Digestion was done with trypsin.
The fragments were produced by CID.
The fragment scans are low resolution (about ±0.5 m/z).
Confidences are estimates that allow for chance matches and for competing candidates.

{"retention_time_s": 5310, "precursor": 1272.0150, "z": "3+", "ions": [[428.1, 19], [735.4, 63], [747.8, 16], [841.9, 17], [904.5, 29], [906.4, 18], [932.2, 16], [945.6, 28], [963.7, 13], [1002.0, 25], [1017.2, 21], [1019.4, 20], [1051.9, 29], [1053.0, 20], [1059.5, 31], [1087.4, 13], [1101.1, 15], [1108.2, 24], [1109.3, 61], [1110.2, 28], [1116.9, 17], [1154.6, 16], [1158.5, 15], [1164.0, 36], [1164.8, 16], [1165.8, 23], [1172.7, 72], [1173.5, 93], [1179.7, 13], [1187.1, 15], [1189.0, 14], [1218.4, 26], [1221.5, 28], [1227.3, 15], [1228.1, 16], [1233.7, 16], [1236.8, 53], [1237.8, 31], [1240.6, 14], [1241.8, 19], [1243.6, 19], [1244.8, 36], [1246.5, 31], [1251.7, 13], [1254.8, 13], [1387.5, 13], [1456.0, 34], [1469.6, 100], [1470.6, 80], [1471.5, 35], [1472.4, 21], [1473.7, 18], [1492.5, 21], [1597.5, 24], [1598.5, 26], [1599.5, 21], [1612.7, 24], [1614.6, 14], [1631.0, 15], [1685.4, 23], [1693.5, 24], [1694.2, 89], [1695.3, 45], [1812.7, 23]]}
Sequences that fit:
1) LLIHIPGQSQPSDLLYILDVQPQGGLLC[+57.0215]STQPSPK via the M+1 peak - 65%
2) LLIHIPGQSQ[+0.9840]PSDLLYILDVQPQGGLLC[+57.0215]STQPSPK - 10%
3) LLIHIPGQ[+0.9840]SQPSDLLYILDVQPQGGLLC[+57.0215]STQPSPK - 10%
Neutral mass: 3813.023 Da (M+1 peak)
Fragment annotation under the best match: 428.1 [y4], 904.5 [y8], 1244.8 [y12], 1469.6 [y14], 735.4 [y14^2], 906.4 [y17^2], 1019.4 [y19^2], 1101.1 [y20^2], 1612.7 [y30^2], 1002.0 [b18^2], 1059.5 [b19^2], 1172.7 [b21^2], 1221.5 [b22^2], 1693.5 [b31^2], 1254.8 [b12-NH3], 1470.6 [y14+i]